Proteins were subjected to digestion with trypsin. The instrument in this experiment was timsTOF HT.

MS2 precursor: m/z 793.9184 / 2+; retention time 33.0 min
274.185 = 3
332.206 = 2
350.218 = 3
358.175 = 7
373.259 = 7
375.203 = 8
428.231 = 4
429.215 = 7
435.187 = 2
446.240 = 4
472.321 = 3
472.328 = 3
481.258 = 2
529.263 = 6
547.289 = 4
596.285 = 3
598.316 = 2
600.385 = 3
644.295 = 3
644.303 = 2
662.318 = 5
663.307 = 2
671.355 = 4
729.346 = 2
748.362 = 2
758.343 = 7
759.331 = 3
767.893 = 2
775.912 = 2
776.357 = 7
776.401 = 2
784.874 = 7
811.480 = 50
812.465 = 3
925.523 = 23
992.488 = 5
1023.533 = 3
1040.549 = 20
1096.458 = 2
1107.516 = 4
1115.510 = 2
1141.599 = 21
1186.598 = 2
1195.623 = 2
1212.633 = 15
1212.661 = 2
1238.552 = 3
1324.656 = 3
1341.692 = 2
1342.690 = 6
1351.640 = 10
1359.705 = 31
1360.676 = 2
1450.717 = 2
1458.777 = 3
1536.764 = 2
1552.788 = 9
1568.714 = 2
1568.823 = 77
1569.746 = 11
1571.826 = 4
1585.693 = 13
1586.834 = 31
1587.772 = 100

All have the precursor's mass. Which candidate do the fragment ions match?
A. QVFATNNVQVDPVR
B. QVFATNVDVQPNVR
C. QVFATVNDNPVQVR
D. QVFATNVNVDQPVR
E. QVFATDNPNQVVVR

E
b and y ions matched to peaks: 10 for A, 9 for B, 9 for C, 9 for D and 17 for E.

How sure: 0.99
Annotation: y2 at 274.185 | b3-NH3 at 358.175 | y3 at 373.259 | b3 at 375.203 | b4-H2O at 428.231 | b4-NH3 at 429.215 | int. FATD at 435.187 | b4 at 446.240 | y4 at 472.321 | b5 at 547.289 | y5 at 600.385 | b6-H2O at 644.303 | b6 at 662.318 | y12-H2O(2+) at 671.355 | a7 at 748.362 | b7-H2O at 758.343 | b7-NH3 at 759.331 | b7 at 776.357 | y7 at 811.480 | y8 at 925.523 | y9-NH3 at 1023.533 | y9 at 1040.549 | b10 at 1115.510 | y10 at 1141.599 | y11 at 1212.633 | y12-H2O at 1341.692 | y12-NH3 at 1342.690 | y12 at 1359.705 | y13 at 1458.777 | parent at 1586.834
Another precursor seems to contribute: HVIMDGNNLGFTGGR, charge 2, m/z 794.39; its peaks: b3 at 350.218 | b4 at 481.258 | b5 at 596.285 | y10 at 992.488 | y11 at 1107.516 | y13 at 1351.640 | y14 at 1450.717